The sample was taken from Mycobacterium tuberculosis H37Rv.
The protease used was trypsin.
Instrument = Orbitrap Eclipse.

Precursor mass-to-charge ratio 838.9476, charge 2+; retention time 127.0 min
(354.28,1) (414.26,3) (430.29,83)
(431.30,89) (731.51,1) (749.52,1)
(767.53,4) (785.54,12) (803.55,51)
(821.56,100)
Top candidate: LGAAM(ox)GADVTVLSQSLK
Assignment confidence: toss-up, 60%
Annotation: none